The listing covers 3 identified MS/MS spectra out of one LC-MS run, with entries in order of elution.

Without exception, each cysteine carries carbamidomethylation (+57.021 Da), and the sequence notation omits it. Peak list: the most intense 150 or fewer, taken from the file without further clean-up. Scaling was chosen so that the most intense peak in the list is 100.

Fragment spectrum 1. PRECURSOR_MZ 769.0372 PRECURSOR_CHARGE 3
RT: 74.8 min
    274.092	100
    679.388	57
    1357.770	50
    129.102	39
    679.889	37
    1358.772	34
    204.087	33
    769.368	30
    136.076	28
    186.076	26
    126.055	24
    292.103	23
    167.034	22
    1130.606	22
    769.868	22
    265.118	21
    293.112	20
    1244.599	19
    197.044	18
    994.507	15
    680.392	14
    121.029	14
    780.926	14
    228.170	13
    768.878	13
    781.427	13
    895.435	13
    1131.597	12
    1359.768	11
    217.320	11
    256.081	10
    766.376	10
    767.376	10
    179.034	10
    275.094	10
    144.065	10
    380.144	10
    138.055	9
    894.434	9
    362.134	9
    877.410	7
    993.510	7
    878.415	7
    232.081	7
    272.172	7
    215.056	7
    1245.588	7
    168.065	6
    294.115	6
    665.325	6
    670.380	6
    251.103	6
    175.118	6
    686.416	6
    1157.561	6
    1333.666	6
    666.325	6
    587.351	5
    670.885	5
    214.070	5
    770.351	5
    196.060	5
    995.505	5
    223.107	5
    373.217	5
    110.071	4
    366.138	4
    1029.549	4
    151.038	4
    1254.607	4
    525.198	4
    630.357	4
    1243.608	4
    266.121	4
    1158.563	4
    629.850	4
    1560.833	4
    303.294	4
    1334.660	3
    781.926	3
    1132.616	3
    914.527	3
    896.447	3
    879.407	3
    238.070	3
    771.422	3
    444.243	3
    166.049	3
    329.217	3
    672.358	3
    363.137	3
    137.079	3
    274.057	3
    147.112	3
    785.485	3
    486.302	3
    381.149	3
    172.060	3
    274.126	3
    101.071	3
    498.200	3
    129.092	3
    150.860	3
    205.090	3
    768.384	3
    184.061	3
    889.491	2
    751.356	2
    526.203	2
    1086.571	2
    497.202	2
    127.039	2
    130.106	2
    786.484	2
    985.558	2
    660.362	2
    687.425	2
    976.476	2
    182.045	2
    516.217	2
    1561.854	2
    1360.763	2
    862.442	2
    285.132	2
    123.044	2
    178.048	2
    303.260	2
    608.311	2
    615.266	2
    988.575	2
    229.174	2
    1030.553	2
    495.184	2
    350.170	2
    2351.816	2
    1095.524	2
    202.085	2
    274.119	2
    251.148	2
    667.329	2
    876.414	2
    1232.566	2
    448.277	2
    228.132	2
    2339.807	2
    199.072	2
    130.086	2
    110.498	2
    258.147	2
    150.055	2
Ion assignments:
175.118,y1
272.172,y2
373.217,y3
486.302,y4
587.351,y5
686.416,y6
785.485,y7
914.527,y8
1029.549,y9
1130.606,y10
629.850,y11^2
228.170,b2
329.217,b3
444.243,b4
672.358,b6
771.422,b7
985.558,b9
138.055,oxonium HexNAc fragment
144.065,oxonium HexNAc fragment
168.065,oxonium HexNAc-2H2O
186.076,oxonium HexNAc-H2O
204.087,oxonium HexNAc
274.092,oxonium NeuAc-H2O
292.103,oxonium NeuAc
366.138,oxonium HexHexNAc
679.388,Y0^2
780.926,Y1^2
1357.770,Y0
1560.833,Y1
205.090,oxonium HexNAc+i
229.174,b2+i
275.094,oxonium NeuAc-H2O+i
630.357,y11^2+i
679.889,Y0^2+i
680.392,Y0^2+2i
687.425,y6+i
781.427,Y1^2+i
781.926,Y1^2+2i
786.484,y7+i
1030.553,y9+i
1358.772,Y0+i
1359.768,Y0+2i
1360.763,Y0+3i
Suggested sequence: VKTDEVVTLTPR plus O-linked sugar of composition HexNAc1Hex1NeuAc2 (+947.323 Da), site not determined
Assignment confidence: 90%

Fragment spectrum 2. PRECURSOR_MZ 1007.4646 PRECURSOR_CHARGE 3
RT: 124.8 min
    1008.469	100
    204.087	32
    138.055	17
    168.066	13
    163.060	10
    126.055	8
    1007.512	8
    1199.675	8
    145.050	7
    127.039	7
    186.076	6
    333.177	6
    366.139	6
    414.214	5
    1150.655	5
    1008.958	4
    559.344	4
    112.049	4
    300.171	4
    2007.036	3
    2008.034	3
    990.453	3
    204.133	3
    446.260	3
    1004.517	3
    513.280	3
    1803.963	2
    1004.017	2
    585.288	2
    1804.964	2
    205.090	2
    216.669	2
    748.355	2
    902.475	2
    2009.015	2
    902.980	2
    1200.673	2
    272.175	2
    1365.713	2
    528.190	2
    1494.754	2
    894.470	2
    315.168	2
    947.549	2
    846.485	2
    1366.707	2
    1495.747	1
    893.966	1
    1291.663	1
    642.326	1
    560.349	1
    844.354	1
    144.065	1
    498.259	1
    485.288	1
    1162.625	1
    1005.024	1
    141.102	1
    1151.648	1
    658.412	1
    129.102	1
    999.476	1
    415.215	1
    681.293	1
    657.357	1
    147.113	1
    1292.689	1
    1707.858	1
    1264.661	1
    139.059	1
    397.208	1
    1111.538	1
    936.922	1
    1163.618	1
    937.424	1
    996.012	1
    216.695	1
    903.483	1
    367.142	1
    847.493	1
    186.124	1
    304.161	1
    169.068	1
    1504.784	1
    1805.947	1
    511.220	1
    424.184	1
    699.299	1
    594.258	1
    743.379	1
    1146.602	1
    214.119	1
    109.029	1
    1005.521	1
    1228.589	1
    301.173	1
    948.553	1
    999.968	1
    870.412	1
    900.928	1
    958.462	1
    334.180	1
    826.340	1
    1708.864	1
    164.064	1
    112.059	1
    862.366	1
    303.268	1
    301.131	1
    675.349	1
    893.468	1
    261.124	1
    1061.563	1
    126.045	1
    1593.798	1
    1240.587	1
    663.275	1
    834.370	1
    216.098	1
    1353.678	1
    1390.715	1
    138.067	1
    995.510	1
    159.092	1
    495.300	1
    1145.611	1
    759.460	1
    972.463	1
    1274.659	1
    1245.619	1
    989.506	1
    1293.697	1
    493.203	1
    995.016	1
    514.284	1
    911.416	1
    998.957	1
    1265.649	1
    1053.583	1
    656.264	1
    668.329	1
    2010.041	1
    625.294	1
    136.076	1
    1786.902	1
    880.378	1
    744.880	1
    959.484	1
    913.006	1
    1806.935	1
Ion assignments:
147.113,y1
204.133,y2
333.177,y3
446.260,y4
559.344,y5
658.412,y6
759.460,y7
846.485,y8
947.549,y9
1162.625,y11
1291.663,y12
1504.784,y14
300.171,b2
414.214,b3
513.280,b4
642.326,b5
743.379,b6
958.462,b8
1245.619,b11
129.102,y1-H2O
186.124,y2-H2O
315.168,y3-H2O
1145.611,y11-NH3
1274.659,y12-NH3
1228.589,b11-NH3
272.175,a2
485.288,a4
138.055,oxonium HexNAc fragment
144.065,oxonium HexNAc fragment
168.066,oxonium HexNAc-2H2O
186.076,oxonium HexNAc-H2O
204.087,oxonium HexNAc
366.139,oxonium HexHexNAc
528.190,oxonium Hex2HexNAc
902.475,Y0^2
1004.017,Y1^2
1803.963,Y0
2007.036,Y1
214.119,int NV
216.098,int TN
301.131,int WN
159.092,W immonium
139.059,oxonium HexNAc fragment+i
169.068,oxonium HexNAc-2H2O+i
205.090,oxonium HexNAc+i
301.173,b2+i
334.180,y3+i
367.142,oxonium HexHexNAc+i
415.215,b3+i
514.284,b4+i
560.349,y5+i
847.493,y8+i
902.980,Y0^2+i
903.483,Y0^2+2i
948.553,y9+i
1004.517,Y1^2+i
1005.024,Y1^2+2i
1005.521,Y1^2+3i
1804.964,Y0+i
2008.034,Y1+i
Suggested sequence: LWNVETN[Glycan:HexNAc2Hex5]TSTVLIEGK
Assignment confidence: 90%

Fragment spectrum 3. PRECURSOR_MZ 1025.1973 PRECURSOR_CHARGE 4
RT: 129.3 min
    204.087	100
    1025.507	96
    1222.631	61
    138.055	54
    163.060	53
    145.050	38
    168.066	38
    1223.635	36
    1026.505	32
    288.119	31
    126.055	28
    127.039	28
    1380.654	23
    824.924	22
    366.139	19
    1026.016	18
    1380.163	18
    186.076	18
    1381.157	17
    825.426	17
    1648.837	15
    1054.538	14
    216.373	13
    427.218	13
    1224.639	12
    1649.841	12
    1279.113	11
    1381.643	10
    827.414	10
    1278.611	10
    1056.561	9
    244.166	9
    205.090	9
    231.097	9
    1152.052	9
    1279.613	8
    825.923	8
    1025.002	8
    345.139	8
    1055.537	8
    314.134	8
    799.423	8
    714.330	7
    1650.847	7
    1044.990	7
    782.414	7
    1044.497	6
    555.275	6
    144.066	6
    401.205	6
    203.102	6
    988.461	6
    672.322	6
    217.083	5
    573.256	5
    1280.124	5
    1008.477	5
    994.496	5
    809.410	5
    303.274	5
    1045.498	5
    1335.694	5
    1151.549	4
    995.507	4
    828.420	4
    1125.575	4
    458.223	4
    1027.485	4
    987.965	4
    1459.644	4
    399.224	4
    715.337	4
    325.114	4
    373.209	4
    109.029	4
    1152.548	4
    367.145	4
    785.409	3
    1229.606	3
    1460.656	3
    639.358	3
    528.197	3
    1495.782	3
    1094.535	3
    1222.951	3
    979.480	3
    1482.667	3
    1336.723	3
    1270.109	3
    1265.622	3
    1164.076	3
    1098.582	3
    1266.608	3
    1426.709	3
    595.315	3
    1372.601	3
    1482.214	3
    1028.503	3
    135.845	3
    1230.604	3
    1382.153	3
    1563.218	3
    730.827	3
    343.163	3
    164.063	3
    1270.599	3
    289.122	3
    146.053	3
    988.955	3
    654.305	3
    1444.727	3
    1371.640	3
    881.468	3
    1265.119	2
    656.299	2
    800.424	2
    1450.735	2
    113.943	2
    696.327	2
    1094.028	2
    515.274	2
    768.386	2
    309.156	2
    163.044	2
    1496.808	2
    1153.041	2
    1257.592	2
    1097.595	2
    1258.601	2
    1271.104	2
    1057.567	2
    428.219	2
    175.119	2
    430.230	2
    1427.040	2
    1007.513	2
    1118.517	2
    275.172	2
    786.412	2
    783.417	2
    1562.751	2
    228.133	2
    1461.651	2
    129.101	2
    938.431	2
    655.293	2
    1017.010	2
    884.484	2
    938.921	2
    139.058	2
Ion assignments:
275.172,y2
639.358,y5
1027.485,y8
1257.592,y10
1372.601,y11
1459.644,y12
231.097,b2
345.139,b3
458.223,b4
573.256,b5
672.322,b6
785.409,b7
1097.595,b10
129.101,y1-H2O
654.305,b6-H2O
655.293,b6-NH3
768.386,b7-NH3
203.102,a2
430.230,a4
138.055,oxonium HexNAc fragment
144.066,oxonium HexNAc fragment
168.066,oxonium HexNAc-2H2O
186.076,oxonium HexNAc-H2O
204.087,oxonium HexNAc
366.139,oxonium HexHexNAc
528.197,oxonium Hex2HexNAc
1278.611,Y0^2
1380.163,Y1^2
343.163,int NLD
139.058,oxonium HexNAc fragment+i
205.090,oxonium HexNAc+i
367.145,oxonium HexHexNAc+i
786.412,b7+i
1258.601,y10+i
1279.113,Y0^2+i
1279.613,Y0^2+2i
1280.124,Y0^2+3i
1380.654,Y1^2+i
1381.157,Y1^2+2i
1460.656,y12+i
1461.651,y12+2i
Suggested sequence: TENLDVIVNVSDTESWDQHVQK carrying about 1541 Da of N-glycan of unsettled composition, taking the precursor as the M+1 isotope peak
Assignment confidence: 90%

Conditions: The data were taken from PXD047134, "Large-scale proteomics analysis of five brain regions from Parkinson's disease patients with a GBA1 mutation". Sampled organism(s): Homo sapiens. The sample: material: brain tissue; clinical group: idiopathic Parkinson's disease. Digested with trypsin. The instrument was Q Exactive HF, and the fragmentation method was HCD.